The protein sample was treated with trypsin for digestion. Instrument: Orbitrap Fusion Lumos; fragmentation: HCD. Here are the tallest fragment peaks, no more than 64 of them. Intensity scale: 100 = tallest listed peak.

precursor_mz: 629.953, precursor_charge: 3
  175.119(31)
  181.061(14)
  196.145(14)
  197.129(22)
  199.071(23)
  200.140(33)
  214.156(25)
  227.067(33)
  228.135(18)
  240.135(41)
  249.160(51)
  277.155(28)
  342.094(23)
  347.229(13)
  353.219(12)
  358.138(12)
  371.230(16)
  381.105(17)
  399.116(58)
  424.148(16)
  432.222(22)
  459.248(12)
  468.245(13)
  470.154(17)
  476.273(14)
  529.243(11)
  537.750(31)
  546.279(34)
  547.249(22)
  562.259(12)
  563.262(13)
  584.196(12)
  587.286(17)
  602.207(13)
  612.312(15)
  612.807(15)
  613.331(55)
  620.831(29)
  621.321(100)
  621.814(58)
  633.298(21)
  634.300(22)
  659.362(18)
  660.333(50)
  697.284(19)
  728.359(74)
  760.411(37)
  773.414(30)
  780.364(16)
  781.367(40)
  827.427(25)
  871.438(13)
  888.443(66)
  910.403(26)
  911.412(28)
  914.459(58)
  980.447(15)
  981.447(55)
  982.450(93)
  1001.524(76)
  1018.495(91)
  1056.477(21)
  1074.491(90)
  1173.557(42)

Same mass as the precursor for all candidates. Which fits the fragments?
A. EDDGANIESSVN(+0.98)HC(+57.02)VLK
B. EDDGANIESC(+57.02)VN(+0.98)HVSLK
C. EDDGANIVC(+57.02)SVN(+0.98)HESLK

EDDGANIVC(+57.02)SVN(+0.98)HESLK, option C. Matched b and y ions: 3 for A, 4 for B and 11 for C.

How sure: 0.99
Assignments: 227.067 = b2-H2O | 342.094 = b3-H2O | 347.229 = y3 | 358.138 = DGAN internal | 399.116 = b4-H2O | 459.248 = y4-NH3 | 470.154 = b5-H2O | 476.273 = y4 | 537.750 = y9^2 | 584.196 = b6-H2O | 587.286 = y10^2 | 602.207 = b6 | 613.331 = y5 | 697.284 = b7-H2O | 728.359 = y6 | 827.427 = y7 | 914.459 = y8 | 1056.477 = y9-H2O | 1074.491 = y9 | 1173.557 = y10